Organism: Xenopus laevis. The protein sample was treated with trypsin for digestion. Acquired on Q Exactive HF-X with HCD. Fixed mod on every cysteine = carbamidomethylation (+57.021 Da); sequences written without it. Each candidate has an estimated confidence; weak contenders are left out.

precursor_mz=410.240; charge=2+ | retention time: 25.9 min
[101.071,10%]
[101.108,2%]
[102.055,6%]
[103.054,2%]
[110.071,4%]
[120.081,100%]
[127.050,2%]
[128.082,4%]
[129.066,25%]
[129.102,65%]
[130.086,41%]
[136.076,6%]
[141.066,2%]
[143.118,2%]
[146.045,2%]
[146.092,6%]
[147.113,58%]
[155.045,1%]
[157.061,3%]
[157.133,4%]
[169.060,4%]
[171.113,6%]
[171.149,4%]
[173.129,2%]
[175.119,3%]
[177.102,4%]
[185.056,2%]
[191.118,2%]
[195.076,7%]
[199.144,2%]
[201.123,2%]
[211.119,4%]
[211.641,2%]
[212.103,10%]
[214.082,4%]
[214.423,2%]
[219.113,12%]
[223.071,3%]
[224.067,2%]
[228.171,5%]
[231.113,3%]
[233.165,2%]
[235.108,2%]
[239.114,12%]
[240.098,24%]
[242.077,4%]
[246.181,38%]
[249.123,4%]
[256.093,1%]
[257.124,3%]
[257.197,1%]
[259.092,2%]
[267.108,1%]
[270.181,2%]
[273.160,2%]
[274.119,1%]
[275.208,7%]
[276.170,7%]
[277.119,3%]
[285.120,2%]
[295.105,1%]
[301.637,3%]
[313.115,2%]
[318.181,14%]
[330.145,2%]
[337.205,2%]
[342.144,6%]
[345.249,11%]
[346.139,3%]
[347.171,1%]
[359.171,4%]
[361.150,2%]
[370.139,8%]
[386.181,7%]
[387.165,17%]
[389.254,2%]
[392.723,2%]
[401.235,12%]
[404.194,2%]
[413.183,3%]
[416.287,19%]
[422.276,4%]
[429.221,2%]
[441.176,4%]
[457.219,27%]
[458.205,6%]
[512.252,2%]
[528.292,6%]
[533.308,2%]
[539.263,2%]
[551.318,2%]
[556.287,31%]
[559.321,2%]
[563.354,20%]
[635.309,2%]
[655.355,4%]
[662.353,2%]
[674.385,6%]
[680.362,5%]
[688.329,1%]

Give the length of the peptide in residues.
7 amino acid residues.

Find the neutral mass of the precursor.
It comes to 818.465 Da, via (m/z − 1.00728) × 2.

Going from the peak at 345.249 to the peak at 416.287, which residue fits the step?
Gap 71.038: alanine (A), residue mass 71.037.

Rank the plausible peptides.
QQFAVVK
ID confidence: 0.99

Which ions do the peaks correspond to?
mz,ion
147.113,y(1)
246.181,y(2)
345.249,y(3)
416.287,y(4)
563.354,y(5)
257.124,b(2)
404.194,b(3)
129.102,y(1)-H2O
130.086,y(1)-NH3
228.171,y(2)-H2O
674.385,y(6)-NH3
239.114,b(2)-H2O
240.098,b(2)-NH3
386.181,b(3)-H2O
387.165,b(3)-NH3
457.219,b(4)-H2O
458.205,b(4)-NH3
556.287,b(5)-H2O
655.355,b(6)-H2O
101.071,a(1)
401.235,prec-H2O++
143.118,internal AV-CO
171.113,internal AV
171.149,internal VV-CO
191.118,internal FA-CO
199.144,internal VV
219.113,internal FA
270.181,internal AVV
318.181,internal FAV
347.171,internal QFA
101.108,imm. K
120.081,imm. F